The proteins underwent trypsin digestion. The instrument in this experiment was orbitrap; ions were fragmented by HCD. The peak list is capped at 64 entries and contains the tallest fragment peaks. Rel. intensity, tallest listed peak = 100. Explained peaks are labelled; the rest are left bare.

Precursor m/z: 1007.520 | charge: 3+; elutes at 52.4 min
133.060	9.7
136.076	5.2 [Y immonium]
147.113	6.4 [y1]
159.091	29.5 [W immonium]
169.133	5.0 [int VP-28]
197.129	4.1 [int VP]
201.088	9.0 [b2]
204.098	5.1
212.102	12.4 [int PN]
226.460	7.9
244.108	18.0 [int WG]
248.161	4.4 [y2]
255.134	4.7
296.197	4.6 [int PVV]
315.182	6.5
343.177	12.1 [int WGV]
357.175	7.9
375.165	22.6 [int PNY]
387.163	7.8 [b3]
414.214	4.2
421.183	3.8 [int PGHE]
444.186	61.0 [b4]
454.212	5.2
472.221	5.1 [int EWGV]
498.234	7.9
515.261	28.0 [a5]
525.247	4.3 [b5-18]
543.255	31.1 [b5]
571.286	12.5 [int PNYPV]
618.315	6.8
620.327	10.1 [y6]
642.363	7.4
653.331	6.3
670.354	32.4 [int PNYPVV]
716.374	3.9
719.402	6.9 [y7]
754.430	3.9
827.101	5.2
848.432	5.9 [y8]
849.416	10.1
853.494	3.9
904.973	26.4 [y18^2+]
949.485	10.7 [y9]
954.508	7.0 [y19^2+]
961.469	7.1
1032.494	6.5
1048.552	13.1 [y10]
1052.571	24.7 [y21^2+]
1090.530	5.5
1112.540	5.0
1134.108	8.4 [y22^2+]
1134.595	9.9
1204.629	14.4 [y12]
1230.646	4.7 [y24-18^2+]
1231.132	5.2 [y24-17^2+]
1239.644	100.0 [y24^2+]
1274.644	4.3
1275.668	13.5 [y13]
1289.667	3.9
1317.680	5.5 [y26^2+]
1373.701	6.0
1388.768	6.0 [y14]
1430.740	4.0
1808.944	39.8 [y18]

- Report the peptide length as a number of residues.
  Length: 29 residues.

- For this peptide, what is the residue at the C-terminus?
  K, that is, lysine.

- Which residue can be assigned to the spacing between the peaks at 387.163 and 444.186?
  Taking the difference yields 57.023, in agreement with glycine (G), residue mass 57.021.

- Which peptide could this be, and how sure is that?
  AEWGVPNYPVVPGHEIAGVVTEVGSEVTK - 0.99

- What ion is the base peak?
  The identity of the m/z 1239.644 peak is y24^2+: the last 24 residues (PNYPVVPGHEIAGVVTEVGSEVTK), charge 2+.

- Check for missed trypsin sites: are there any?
  Count: 0.